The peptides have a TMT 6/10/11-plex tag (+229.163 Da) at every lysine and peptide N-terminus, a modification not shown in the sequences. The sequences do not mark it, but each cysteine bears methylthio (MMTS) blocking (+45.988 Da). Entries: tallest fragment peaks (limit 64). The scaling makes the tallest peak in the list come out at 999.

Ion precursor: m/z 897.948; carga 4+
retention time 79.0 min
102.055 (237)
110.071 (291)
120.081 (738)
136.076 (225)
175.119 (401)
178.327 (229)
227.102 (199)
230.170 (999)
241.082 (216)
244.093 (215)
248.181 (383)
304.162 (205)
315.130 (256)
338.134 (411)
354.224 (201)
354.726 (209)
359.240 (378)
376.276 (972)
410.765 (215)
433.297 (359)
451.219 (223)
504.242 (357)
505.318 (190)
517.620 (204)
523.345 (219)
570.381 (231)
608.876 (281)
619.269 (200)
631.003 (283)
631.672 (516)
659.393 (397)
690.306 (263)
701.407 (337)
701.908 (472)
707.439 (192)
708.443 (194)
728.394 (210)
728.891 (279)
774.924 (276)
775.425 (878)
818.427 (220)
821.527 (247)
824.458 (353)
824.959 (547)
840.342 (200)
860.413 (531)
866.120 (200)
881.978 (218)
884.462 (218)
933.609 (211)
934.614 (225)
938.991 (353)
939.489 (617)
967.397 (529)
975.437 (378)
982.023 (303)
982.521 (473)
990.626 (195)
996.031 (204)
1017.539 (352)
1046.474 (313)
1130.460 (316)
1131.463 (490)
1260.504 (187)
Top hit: VLGAHILGPGAGEM[+15.9949]VNEAALALEYGASCEDIAR
Match confidence: 90%
Lower-ranked matches: none found
Modifications: oxidation on M14 | Elemental formula: C151[13C]4H251N40[15N]O50S3 | Share of listed intensity explained: 33% | Neutral mass: 3587.763 Da
Peak annotations:
230.170: cleaved tag
824.959: b15 2+ M+1
967.397: y9
701.908: b13 2+ M+1
175.119: y1
359.240: y3
824.458: b15 2+
701.407: b13 2+
1130.460: y10
110.071: Imm-H
774.924: b14 2+
315.130: internal NEA
102.055: Imm-E
570.381: b4
136.076: Imm-Y
934.614: b7 M+1
410.765: b6 2+
933.609: b7
354.224: b5 2+
990.626: b8
707.439: b5

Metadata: The sample was sourced from Mus musculus. Experimental condition: strain: C57BL/6J; material: quadriceps muscle; extract: TiO2 phosphopeptide enrichment (acetyl-lysine flow-through); sex: male; mixed groups: young, aged, aged + Corylin, pooled reference. The protease used was trypsin. Recorded on Orbitrap Fusion Lumos.